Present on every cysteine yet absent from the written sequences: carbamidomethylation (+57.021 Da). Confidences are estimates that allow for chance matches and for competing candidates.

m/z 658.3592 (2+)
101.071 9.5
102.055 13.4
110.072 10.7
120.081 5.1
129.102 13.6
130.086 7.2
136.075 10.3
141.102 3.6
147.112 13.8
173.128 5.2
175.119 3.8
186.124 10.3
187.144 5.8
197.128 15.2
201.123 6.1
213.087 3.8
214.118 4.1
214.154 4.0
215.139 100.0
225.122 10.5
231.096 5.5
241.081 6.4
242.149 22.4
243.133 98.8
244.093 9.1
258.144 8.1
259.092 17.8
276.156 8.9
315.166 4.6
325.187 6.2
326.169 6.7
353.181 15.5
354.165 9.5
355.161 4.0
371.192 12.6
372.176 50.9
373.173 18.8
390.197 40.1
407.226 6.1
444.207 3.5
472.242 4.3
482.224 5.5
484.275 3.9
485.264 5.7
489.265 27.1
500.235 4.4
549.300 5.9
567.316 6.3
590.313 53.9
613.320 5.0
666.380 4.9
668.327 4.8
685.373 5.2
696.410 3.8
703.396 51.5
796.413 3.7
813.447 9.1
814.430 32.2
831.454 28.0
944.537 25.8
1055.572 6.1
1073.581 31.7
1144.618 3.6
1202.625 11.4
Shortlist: {"IEELQLTVNEK": 0.99}
Chemical formula: C57H98N14O21 | Precursor error: +0.6 ppm | Share of listed intensity explained: 88% | Backbone bonds with an ion: 10 of 10 | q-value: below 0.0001 | Taxon: Danio rerio | Precursor neutral mass: 1314.704 Da | Residues the ladder does not order: none
Fragment ions: 147.112 (y1) | 276.156 (y2) | 390.197 (y3) | 489.265 (y4) | 590.313 (y5) | 703.396 (y6) | 831.454 (y7) | 944.537 (y8) | 1073.581 (y9) | 1202.625 (y10) | 243.133 (b2) | 372.176 (b3) | 485.264 (b4) | 613.320 (b5) | 129.102 (y1-H2O) | 130.086 (y1-NH3) | 258.144 (y2-H2O) | 373.173 (y3-NH3) | 472.242 (y4-NH3) | 813.447 (y7-H2O) | 814.430 (y7-NH3) | 407.226 (y7-H2O^2+) | 1055.572 (y9-H2O) | 225.122 (b2-H2O) | 354.165 (b3-H2O) | 215.139 (a2) | 173.128 (internal TV-CO) | 186.124 (internal VN-CO) | 201.123 (internal TV) | 214.118 (internal VN) | 214.154 (internal LQ-CO) | 231.096 (internal EE-CO) | 241.081 (internal EE-H2O) | 242.149 (internal LQ) | 244.093 (internal NE) | 259.092 (internal EE) | 315.166 (internal TVN) | 353.181 (internal ELQ-H2O) | 371.192 (internal ELQ) | 444.207 (internal TVNE) | 484.275 (internal ELQL) | 500.235 (internal EELQ) | 101.071 (immonium Q) | 102.055 (immonium E)

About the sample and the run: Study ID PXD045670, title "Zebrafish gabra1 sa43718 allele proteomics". Derived from Danio rerio. The sample: material: whole brain homogenate. Proteins were subjected to digestion with trypsin. What were the spectra measured on? Q Exactive.